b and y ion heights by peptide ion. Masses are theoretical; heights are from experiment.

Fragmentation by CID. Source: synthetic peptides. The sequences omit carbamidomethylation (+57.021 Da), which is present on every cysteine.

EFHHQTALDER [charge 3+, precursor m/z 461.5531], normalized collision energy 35
152.584 (1) [y2 2+]
175.119 (5) [y1]
207.592 (1) [b3 2+]
210.098 (1) [y3 2+]
266.640 (3) [y4 2+]
276.122 (1) [b4 2+]
277.118 (1) [b2]
302.158 (1) [y5 2+]
304.162 (100) [y2]
340.151 (2) [b5 2+]
352.682 (1) [y6 2+]
390.675 (6) [b6 2+]
414.177 (1) [b3]
419.188 (17) [y3]
426.193 (11) [b7 2+]
482.735 (2) [b8 2+]
485.241 (9) [y8 2+]
532.273 (56) [y4]
540.249 (70) [b9 2+]
551.236 (3) [b4]
553.771 (8) [y9 2+]
603.310 (19) [y5]
627.305 (1) [y10 2+]
679.295 (1) [b5]
704.357 (5) [y6]
780.342 (1) [b6]
832.416 (1) [y7]
851.379 (1) [b7]
964.464 (1) [b8]
969.475 (1) [y8]

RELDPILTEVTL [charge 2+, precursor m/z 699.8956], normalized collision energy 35
233.150 (10) [y2]
286.151 (1) [b2]
332.218 (3) [y3]
362.703 (1) [b6 2+]
399.235 (1) [b3]
419.245 (1) [b7 2+]
461.261 (8) [y4]
469.769 (3) [b8 2+]
514.262 (9) [b4]
534.290 (20) [b9 2+]
562.308 (10) [y5]
583.824 (61) [b10 2+]
634.348 (100) [b11 2+]
675.392 (7) [y6]
724.399 (10) [b6]
788.476 (1) [y7]
837.483 (19) [b7]
885.529 (6) [y8]
938.531 (11) [b8]
1000.556 (1) [y9]
1067.573 (15) [b9]
1113.640 (1) [y10]
1166.642 (26) [b10]
1267.689 (1) [b11]

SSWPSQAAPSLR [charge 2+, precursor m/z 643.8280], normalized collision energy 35
288.203 (1) [y2]
361.151 (7) [b3]
371.714 (2) [y7 2+]
375.235 (4) [y3]
415.230 (2) [y8 2+]
458.203 (2) [b4]
463.756 (75) [y9 2+]
472.288 (59) [y4]
543.325 (27) [y5]
545.235 (2) [b5]
556.796 (70) [y10 2+]
600.312 (5) [y11 2+]
614.362 (20) [y6]
673.294 (6) [b6]
742.421 (5) [y7]
744.331 (15) [b7]
815.368 (30) [b8]
829.453 (5) [y8]
912.421 (1) [b9]
926.505 (100) [y9]
999.453 (3) [b10]
1112.537 (4) [b11]
1112.585 (4) [y10]
1199.617 (1) [y11]

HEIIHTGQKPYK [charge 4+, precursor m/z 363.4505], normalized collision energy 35
147.113 (11) [y1]
179.113 (1) [y4 3+]
190.600 (1) [b3 2+]
204.118 (55) [y3 2+]
244.466 (1) [b6 3+]
247.142 (1) [b4 2+]
263.473 (1) [b7 3+]
267.109 (14) [b2]
268.166 (5) [y4 2+]
274.489 (1) [y7 3+]
306.159 (2) [b8 3+]
310.176 (15) [y2]
315.672 (41) [b5 2+]
320.175 (22) [y8 3+]
348.858 (8) [b9 3+]
366.195 (5) [b6 2+]
380.193 (18) [b3]
381.209 (11) [b10 3+]
394.706 (13) [b7 2+]
395.564 (10) [y10 3+]
407.229 (91) [y3]
411.229 (84) [y7 2+]
435.563 (100) [b11 3+]
438.579 (1) [y11 3+]
458.735 (50) [b8 2+]
479.759 (10) [y8 2+]
493.277 (31) [b4]
522.783 (22) [b9 2+]
535.324 (6) [y4]
536.301 (4) [y9 2+]
571.309 (1) [b10 2+]
630.336 (3) [b5]
657.364 (1) [y11 2+]
663.382 (1) [y5]
720.404 (1) [y6]
731.383 (1) [b6]
788.405 (1) [b7]
821.452 (1) [y7]
916.464 (1) [b8]

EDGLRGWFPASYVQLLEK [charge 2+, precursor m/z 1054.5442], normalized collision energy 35
389.239 (27) [y3]
415.182 (1) [b4]
502.324 (27) [y4]
565.275 (13) [b10 2+]
571.283 (34) [b5]
574.322 (7) [y10 2+]
628.305 (8) [b6]
630.382 (23) [y5]
647.856 (32) [y11 2+]
690.323 (23) [b12 2+]
729.451 (26) [y6]
740.895 (54) [y12 2+]
769.406 (5) [y13 2+]
803.886 (9) [b14 2+]
814.384 (50) [b7]
847.457 (22) [y14 2+]
892.514 (26) [y7]
903.999 (31) [y15 2+]
916.970 (25) [b16 2+]
961.453 (99) [b8]
979.546 (16) [y8]
981.491 (52) [b17 2+]
990.023 (12) [y17 2+]
1058.505 (4) [b9]
1129.542 (15) [b10]
1147.636 (47) [y10]
1216.575 (11) [b11]
1294.704 (19) [y11]
1379.638 (17) [b12]
1478.706 (21) [b13]
1480.783 (100) [y12]
1537.805 (6) [y13]
1606.765 (9) [b14]
1693.906 (12) [y14]
1719.849 (10) [b15]
1806.990 (8) [y15]
1832.933 (5) [b16]
1864.012 (2) [y16]

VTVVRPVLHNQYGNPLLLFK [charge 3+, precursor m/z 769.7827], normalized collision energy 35
278.184 (1) [b5 2+]
294.181 (18) [y2]
300.192 (4) [b3]
317.220 (1) [y5 2+]
365.747 (1) [y6 2+]
376.245 (3) [b7 2+]
399.260 (3) [b4]
407.265 (20) [y3]
422.768 (2) [y7 2+]
432.787 (4) [b8 2+]
451.279 (5) [y8 2+]
501.316 (27) [b9 2+]
520.349 (13) [y4]
532.811 (1) [y9 2+]
555.361 (16) [b5]
558.338 (65) [b10 2+]
622.367 (56) [b11 2+]
633.433 (4) [y5]
652.414 (3) [b6]
653.861 (6) [y11 2+]
703.899 (40) [b12 2+]
722.391 (25) [y12 2+]
730.486 (27) [y6]
732.410 (14) [b13 2+]
751.482 (47) [b7]
778.933 (4) [y13 2+]
789.431 (43) [b14 2+]
828.467 (5) [y14 2+]
837.957 (9) [b15 2+]
844.529 (12) [y7]
864.567 (66) [b8]
876.993 (10) [y15 2+]
894.499 (73) [b16 2+]
901.551 (66) [y8]
951.041 (100) [b17 2+]
1001.625 (45) [b9]
1004.578 (22) [y17 2+]
1007.583 (75) [b18 2+]
1064.614 (52) [y9]
1104.636 (17) [y19 2+]
1115.668 (6) [b10]
1192.672 (19) [y10]
1243.727 (2) [b11]
1306.715 (23) [y11]
1443.774 (1) [y12]
1463.812 (1) [b13]
1577.855 (1) [b14]

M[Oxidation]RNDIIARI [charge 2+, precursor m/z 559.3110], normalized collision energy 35
288.203 (3) [y2]
304.144 (4) [b2]
350.721 (1) [y6 2+]
359.240 (9) [y3]
380.195 (1) [b6 2+]
415.713 (3) [b7 2+]
418.187 (10) [b3]
472.324 (23) [y4]
485.793 (14) [y8 2+]
493.764 (61) [b8 2+]
533.214 (84) [b4]
585.408 (100) [y5]
646.298 (12) [b5]
700.435 (7) [y6]
759.382 (18) [b6]
814.478 (17) [y7]
830.419 (9) [b7]
970.579 (1) [y8]
986.520 (1) [b8]